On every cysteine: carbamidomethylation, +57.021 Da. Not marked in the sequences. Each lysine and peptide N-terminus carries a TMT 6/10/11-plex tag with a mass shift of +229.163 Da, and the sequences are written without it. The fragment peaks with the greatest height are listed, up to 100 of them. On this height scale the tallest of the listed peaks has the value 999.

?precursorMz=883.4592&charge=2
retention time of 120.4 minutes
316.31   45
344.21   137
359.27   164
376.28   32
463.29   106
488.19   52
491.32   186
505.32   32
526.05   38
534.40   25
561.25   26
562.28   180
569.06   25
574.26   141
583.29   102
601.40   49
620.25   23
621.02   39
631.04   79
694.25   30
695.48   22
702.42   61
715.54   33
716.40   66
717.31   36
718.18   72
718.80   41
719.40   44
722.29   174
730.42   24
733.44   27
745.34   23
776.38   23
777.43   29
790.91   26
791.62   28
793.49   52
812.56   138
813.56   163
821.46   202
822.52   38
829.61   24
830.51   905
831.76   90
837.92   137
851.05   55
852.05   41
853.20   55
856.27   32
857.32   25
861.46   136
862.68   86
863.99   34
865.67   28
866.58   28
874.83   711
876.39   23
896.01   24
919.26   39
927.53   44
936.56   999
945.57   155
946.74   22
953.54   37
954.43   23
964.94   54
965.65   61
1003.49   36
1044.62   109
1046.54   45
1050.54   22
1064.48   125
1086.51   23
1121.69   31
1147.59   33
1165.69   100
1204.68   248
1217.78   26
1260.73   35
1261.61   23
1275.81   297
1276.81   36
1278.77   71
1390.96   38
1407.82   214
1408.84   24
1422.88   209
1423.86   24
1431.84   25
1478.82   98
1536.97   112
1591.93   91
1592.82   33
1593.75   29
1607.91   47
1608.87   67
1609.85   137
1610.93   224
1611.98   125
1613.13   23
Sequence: NFACVDQTLEALR 99%
Formula: C73[13C]4H125N20[15N]O24S
Calculated mass: 1764.9032 Da
Precursor mass error: +0.4 ppm
Intensity explained: 68%
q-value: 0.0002
Observed mass: 1764.904 Da
Stretches of unproven order: none
Annotation:
- a1, 316.31
- b1, 344.21
- y3, 359.27
- a2, 463.29
- y4, 488.19
- b2, 491.32
- a3, 534.40
- b3, 562.28
- y5, 601.40
- y6, 702.42
- b4, 722.29
- a5, 793.49
- y7-H2O, 812.56
- y7-NH3, 813.56
- b5, 821.46
- b5 iso1, 822.52
- y7, 830.51
- prec-H2O 2+, 874.83
- y8-H2O, 927.53
- b6, 936.56
- y8, 945.57
- y8 iso1, 946.74
- y9, 1044.62
- b7-H2O, 1046.54
- b7, 1064.48
- b8-H2O, 1147.59
- b8, 1165.69
- y10, 1204.68
- b9-H2O, 1260.73
- y11, 1275.81
- y11 iso1, 1276.81
- b9, 1278.77
- b10, 1407.82
- b10 iso1, 1408.84
- y12, 1422.88
- y12 iso1, 1423.86
- b11, 1478.82
- b12, 1591.93
- b12 iso1, 1592.82

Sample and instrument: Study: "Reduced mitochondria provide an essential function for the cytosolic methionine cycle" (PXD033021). The sample was obtained from Paratrimastix pyriformis. Digested with trypsin. Spectra were acquired by CID fragmentation; the instrument was Orbitrap Fusion. Fragment tolerance: 0.5 m/z.